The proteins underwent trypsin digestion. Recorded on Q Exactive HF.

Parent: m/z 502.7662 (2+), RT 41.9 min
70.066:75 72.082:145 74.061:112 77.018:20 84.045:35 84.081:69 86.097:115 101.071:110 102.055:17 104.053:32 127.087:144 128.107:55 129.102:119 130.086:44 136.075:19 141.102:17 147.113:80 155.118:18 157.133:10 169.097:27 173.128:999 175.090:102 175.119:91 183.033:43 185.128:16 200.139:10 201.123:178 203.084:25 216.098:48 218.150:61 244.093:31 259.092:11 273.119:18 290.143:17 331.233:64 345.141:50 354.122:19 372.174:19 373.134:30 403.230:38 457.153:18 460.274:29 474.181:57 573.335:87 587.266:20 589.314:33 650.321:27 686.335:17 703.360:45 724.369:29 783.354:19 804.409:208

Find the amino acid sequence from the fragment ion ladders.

The 2+ precursor at m/z 502.7662 corresponds to a neutral mass of 1003.518 Da.

Series: y; read from: C-terminus; start: water plus a proton (19.018):
y1 147.113: +128.095 = K
y2 218.150: +71.037 = A
y3 331.233: +113.083 = L/I
y4 460.274: +129.041 = E
y5 589.314: +129.040 = E
y6 703.360: +114.046 = N
y7 804.409: +101.049 = T
The last y ion falls 200.12 short of MH+, which corresponds to a gap (could be L/I + S, or T + V, in either order)

Together the steps give (200.12 Da)TNEELAK, with each open stretch written as its mass. Any L could be I.

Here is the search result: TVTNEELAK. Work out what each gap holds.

TV accounts for the 200.12 gap (calc. 200.116).
Total: 1003.519 Da calculated, 1003.518 Da from the precursor.

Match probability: 99%
Fragment annotation: 72.082: Imm-V, 74.061: a1, 84.045: Imm-E-H2O, 84.081: Imm-K-NH3, 86.097: Imm-L/I, 102.055: Imm-E, 129.102: y1-H2O, 130.086: y1-NH3, 147.113: y1, 157.133: int(LA-CO), 173.128: a2, 185.128: int(LA), 200.139: y2-H2O, 201.123: b2, 216.098: int(TN), 218.150: y2, 244.093: int(NE), 259.092: int(EE), 331.233: y3, 345.141: int(TNE), 372.174: int(EEL), 373.134: int(NEE), 460.274: y4, 474.181: int(TNEE), 589.314: y5, 686.335: y6-NH3, 703.360: y6, 804.409: y7